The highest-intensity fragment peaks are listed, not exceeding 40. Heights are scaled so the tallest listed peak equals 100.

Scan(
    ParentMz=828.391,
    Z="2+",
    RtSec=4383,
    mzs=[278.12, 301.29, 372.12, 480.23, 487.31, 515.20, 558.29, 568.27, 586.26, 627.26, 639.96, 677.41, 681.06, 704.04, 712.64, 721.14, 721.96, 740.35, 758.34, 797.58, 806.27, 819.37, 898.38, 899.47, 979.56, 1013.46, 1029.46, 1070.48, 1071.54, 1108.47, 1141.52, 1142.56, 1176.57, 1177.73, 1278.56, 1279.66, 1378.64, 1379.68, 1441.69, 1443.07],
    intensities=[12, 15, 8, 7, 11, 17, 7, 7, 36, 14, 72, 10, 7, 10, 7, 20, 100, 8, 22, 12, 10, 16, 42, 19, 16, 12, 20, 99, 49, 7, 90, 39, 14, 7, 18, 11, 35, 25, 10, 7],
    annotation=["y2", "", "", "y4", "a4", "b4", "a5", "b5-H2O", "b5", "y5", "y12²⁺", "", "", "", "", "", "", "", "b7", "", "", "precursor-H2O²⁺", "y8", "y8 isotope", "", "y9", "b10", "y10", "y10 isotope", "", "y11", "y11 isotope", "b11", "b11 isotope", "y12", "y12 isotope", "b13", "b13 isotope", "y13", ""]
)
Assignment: TIYHAGDTGLFSDMK
Match confidence: near certain
Mods: none
Molecular formula: C73H110N18O24S
Calculated mass: 1654.7661 Da
Explained intensity: 75%
Cleavages seen: 9 of 14
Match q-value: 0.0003
Protein match: UPF0173 metal-dependent hydrolase HNR31_000553 (HNR31_000553, A0A7W0BWT1)
Organism: Thermaerobacillus caldiproteolyticus

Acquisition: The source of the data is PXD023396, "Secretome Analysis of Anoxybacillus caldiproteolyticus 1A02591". Biological source: Thermaerobacillus caldiproteolyticus. Conditions of this sample: strain: 1A02591; material: culture supernatant (secretome); medium: casein medium (0.3% casein, 0.2% yeast extract, artificial seawater, pH 7.5); time: 12 h growth at 55°C; extract: TCA/acetone precipitated proteins, trypsin digest; genome: JAEILW000000000. Peptides were produced with trypsin as the protease. Instrument and fragmentation method: LTQ Orbitrap Elite, CID. MS2 resolution: low (0.5 m/z tolerance).